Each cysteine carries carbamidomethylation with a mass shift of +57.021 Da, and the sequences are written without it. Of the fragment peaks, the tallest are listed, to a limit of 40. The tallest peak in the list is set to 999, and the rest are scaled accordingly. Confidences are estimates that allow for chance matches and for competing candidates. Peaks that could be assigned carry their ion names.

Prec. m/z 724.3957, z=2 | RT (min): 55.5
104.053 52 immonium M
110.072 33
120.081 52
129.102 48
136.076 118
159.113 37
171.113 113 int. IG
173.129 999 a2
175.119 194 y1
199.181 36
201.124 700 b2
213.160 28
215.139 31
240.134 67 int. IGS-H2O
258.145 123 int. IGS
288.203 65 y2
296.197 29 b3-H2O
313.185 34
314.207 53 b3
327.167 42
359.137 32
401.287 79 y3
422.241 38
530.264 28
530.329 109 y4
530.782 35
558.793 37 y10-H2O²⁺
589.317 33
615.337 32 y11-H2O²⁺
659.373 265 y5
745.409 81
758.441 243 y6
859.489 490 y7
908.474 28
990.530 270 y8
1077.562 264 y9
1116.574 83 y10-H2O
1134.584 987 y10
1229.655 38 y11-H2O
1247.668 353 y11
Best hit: SIIGSMTVEEIIR (confidence 99%)
Mods: none; Chemical formula: C62H110N16O21S; Calculated mass: 1446.7752 Da; Source protein: Membrane protein (Partial) putative signaling pathway G-protein coupled receptor protein (FRAAL0521, Q0RTA5); Residues: 112-124; Taxon: Frankia alni; Observed mass: 1446.777 Da; Order not fixed by the main ion series: S1-I2

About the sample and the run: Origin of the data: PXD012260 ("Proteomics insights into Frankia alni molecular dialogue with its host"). Source species: Frankia alni ACN14a. Sample details: strain: ACN14a. Proteins were digested with trypsin. Tandem mass spectra were obtained on Q Exactive.